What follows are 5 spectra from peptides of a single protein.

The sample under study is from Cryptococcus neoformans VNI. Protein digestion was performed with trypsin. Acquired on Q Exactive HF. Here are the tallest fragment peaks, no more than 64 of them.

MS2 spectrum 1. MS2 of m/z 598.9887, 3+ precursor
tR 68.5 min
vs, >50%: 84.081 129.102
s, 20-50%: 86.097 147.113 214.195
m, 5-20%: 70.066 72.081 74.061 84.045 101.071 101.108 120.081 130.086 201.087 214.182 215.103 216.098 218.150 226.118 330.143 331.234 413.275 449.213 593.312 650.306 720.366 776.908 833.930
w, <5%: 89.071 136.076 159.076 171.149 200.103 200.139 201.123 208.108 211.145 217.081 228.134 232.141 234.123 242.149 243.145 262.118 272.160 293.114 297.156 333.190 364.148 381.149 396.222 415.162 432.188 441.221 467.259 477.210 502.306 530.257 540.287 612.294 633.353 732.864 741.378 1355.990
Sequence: KNATDFDRFQIQLAK (confidence 99%)
Matched peaks:
y1(2+): 74.061
imm. Q-NH3: 84.045
imm. K-NH3: 84.081
imm. L/I: 86.097
imm. Q: 101.071
a1: 101.108
imm. F: 120.081
y1-H2O: 129.102
y1-NH3: 130.086
y1: 147.113
y2-H2O: 200.139
y2-NH3: 201.123
y2: 218.150
b2-NH3: 226.118
b2: 243.145
b3-NH3: 297.156
y3: 331.234
TDF internal: 364.148
y8(2+): 502.306
b5: 530.257
p-NH3(3+): 593.312
b10(2+): 612.294
y10(2+): 633.353
b12(2+): 732.864
y13(2+): 776.908
y14(2+): 833.930

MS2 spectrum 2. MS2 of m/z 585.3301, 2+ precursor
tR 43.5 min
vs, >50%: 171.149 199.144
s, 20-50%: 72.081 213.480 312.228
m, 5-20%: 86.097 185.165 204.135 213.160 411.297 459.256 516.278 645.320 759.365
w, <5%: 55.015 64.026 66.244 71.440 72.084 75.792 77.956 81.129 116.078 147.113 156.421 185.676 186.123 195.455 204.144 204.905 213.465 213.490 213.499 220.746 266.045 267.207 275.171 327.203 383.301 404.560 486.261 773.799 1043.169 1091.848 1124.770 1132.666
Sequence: VVLVNEGPSAGK (confidence 99%)
Matched peaks:
imm. V: 72.081
imm. L/I: 86.097
y1: 147.113
a2: 171.149
VL-CO internal: 185.165
y2-H2O: 186.123
b2: 199.144
y2: 204.135
VL internal: 213.160
y3: 275.171
b3: 312.228
LVN internal: 327.203
a4: 383.301
b4: 411.297
y5: 459.256
y10(2+): 486.261
y6: 516.278
y7: 645.320
y8: 759.365

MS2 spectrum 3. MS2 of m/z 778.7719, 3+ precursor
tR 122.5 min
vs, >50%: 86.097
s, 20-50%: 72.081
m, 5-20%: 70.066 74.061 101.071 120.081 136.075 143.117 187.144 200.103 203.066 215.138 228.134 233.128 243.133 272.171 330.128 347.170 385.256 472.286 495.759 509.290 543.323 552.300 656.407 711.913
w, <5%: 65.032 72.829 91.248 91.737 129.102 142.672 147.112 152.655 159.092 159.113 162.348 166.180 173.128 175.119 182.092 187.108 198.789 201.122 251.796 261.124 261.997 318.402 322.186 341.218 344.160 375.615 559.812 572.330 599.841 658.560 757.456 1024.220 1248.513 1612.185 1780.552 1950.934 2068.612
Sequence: QAFPYRNLILTPYTIASLPR (confidence 99%)
Matched peaks:
imm. P: 70.066
imm. T: 74.061
imm. L/I: 86.097
a1: 101.071
imm. F: 120.081
imm. Y: 136.075
SL-CO internal: 173.128
y1: 175.119
b2-H2O: 182.092
LT-CO internal: 187.144
b2: 200.103
SL internal: 201.122
LT internal: 215.138
y4-NH3(2+): 228.134
PY-CO internal: 233.128
PY internal: 261.124
y2: 272.171
NLI internal: 341.218
b3: 347.170
y3: 385.256
y4: 472.286
b8(2+): 495.759
y9(2+): 509.290
y5: 543.323
b9(2+): 552.300
y10(2+): 559.812
b10-H2O(2+): 599.841
y6: 656.407
y7: 757.456

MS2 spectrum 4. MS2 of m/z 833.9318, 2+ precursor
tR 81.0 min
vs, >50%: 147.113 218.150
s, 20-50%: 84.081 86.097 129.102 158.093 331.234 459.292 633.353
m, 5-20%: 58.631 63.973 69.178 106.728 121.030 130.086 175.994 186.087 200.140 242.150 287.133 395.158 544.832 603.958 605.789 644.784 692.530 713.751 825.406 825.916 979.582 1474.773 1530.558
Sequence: NATDFDRFQIQLAK (confidence 99%)
Matched peaks:
imm. K-NH3: 84.081
imm. L/I: 86.097
y1-H2O: 129.102
y1-NH3: 130.086
y1: 147.113
a2: 158.093
b2: 186.087
y2-H2O: 200.140
y2: 218.150
QI internal: 242.150
b3: 287.133
y3: 331.234
y4: 459.292
y10(2+): 633.353

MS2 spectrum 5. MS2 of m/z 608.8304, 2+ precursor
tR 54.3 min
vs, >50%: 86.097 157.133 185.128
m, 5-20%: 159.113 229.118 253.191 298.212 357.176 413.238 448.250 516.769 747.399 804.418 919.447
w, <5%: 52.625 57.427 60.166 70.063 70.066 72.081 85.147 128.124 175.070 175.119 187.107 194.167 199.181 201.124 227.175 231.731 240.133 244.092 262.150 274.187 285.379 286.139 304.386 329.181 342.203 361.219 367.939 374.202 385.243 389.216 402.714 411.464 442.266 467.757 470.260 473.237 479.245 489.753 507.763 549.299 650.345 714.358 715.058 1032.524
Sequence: ALIDGPTTSVSR (confidence 99%)
Matched peaks:
imm. P: 70.066
imm. V: 72.081
imm. L/I: 86.097
a2: 157.133
SV-CO internal: 159.113
y1: 175.119
b2: 185.128
SV internal: 187.107
LI-CO internal: 199.181
ID-CO internal: 201.124
LI internal: 227.175
ID internal: 229.118
y2: 262.150
IDG internal: 286.139
b3: 298.212
LID internal: 342.203
GPTT internal: 357.176
y3: 361.219
y7(2+): 374.202
a4: 385.243
y8(2+): 402.714
b4: 413.238
a5: 442.266
y4: 448.250
b5: 470.260
y10-H2O(2+): 507.763
y10(2+): 516.769
y5: 549.299
y6: 650.345
y7: 747.399
y8: 804.418
y9: 919.447
y10: 1032.524

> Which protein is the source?
Large subunit ribosomal protein L14e (CNAG_04799, J9VSL1).

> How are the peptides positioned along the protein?
VVLVNEGPSAGK (15-26), ALIDGPTTSVSR (39-50), QAFPYRNLILTPYTIASLPR (51-70), KNATDFDRFQIQLAK (106-120), NATDFDRFQIQLAK (107-120).

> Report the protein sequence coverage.
The peptides cover 59 of the 139 residues, i.e. 42%.